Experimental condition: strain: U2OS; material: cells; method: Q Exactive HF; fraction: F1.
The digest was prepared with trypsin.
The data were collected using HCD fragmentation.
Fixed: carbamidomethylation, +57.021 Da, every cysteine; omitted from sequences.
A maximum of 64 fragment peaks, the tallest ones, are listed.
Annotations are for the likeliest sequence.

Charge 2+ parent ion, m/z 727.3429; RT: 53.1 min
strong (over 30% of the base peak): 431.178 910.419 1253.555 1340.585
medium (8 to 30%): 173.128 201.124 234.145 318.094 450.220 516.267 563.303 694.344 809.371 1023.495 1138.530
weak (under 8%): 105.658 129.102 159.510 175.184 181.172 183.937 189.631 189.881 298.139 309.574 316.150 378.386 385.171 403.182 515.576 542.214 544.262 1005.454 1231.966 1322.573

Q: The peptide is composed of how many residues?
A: 13 residues in total.

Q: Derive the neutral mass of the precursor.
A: Result 1452.671 Da; calc: (m/z − 1.00728) × 2.

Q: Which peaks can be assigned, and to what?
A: 910.419 [y8] | 1253.555 [y11] | 1340.585 [y12] | 431.178 [b4] | 450.220 [y4] | 201.124 [b2] | 173.128 [a2] | 1138.530 [y10] | 809.371 [y7] | 1023.495 [y9] | 516.267 [a5] | 563.303 [y5] | 694.344 [y6] | 318.094 [internal-SDD] | 234.145 [y2] | 316.150 [b3] | 298.139 [b3-18] | 403.182 [a4] | 544.262 [b5] | 1322.573 [y12-18] | 129.102 [y1-18]

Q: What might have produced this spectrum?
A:
  ISDDITDMISESK (secure)

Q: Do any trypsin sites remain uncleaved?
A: Count: 0.

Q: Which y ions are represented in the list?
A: y2, y4, y5, y6, y7, y8, y9, y10, y11 and y12.

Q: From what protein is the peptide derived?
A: 5'-3' DNA helicase ZGRF1 (ZGRF1, Q86YA3), residues 495 to 507.

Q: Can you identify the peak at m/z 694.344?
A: m/z: 694.344 | Ion: y6 | Description: the last 6 residues (MISESK), charge 1+